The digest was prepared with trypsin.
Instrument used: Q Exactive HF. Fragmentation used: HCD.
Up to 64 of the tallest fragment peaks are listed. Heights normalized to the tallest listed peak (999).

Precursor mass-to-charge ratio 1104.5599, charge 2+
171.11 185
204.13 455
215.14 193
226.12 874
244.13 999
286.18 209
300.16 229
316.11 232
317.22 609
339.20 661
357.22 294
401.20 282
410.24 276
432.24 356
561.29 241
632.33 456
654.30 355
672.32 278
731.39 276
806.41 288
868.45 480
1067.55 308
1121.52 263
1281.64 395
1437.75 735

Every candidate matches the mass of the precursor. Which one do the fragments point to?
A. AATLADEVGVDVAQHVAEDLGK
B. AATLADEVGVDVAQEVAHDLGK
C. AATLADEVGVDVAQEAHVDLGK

Select A (AATLADEVGVDVAQHVAEDLGK).

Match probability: 0.99
Matched peaks:
m/z 244.13: b3
m/z 226.12: b3-H2O
m/z 1437.75: y14
m/z 339.20: b4-H2O
m/z 317.22: y3
m/z 868.45: y8
m/z 632.33: y6
m/z 204.13: y2
m/z 1281.64: y12
m/z 432.24: y4
m/z 654.30: b7-H2O
m/z 1067.55: y10
m/z 357.22: b4
m/z 401.20: internal TLAD
m/z 672.32: b7
m/z 731.39: y7
m/z 410.24: b5-H2O
m/z 561.29: y5
m/z 316.11: internal ADE
m/z 300.16: internal LAD
m/z 286.18: internal ATL
m/z 215.14: internal TL
m/z 171.11: internal VA